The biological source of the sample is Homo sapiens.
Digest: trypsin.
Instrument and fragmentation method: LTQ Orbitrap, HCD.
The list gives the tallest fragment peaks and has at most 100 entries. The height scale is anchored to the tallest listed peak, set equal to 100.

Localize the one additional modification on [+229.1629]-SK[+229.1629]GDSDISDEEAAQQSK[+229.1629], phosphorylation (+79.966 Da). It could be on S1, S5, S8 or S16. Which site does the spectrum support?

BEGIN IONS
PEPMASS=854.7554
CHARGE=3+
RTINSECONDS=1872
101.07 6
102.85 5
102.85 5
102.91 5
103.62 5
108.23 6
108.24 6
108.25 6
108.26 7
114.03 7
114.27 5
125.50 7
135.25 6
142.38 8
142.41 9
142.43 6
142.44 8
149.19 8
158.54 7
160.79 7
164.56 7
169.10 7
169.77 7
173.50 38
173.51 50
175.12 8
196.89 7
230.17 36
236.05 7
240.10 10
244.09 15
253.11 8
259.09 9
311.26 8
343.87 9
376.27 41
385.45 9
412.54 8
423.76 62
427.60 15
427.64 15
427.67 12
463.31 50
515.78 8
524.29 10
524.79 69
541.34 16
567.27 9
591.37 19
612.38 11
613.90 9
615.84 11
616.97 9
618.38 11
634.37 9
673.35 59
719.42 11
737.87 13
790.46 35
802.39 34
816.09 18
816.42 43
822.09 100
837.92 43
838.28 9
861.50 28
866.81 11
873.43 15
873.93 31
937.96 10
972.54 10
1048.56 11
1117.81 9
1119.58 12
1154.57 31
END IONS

Supporting ion data: b6^2 at 524.79 and b6 at 1048.56. Fit: S8, not S5. Compatible with b4^2 at 423.76, b6^2 at 524.79 and b6 at 1048.56: S8. Not compatible: S1. Fits S8, not S16: y2 at 463.31, y5 at 790.46 and y6 at 861.50. [+229.1629]-SK[+229.1629]GDSDIS[+79.9663]DEEAAQQSK[+229.1629], modified at S8.

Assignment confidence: high, 95%
Annotation: immonium Q (101.07), whole tag (230.17), int(EE) (259.09), y1 (376.27), b4^2 (423.76), y2 (463.31), b6-H2O^2 (515.78), b6^2 (524.79), y3 (591.37), b8-H3PO4^2 (615.84), b9-H3PO4^2 (673.35), y4 (719.42), b10-H3PO4^2 (737.87), y5 (790.46), b11-H3PO4^2 (802.39), prec-H3PO4^3 (822.09), b12-H3PO4^2 (837.92), y6 (861.50), b13-H3PO4^2 (873.43), b13-H3PO4^2 iso1 (873.93), y7-H2O (972.54), b6 (1048.56), y8 (1119.58)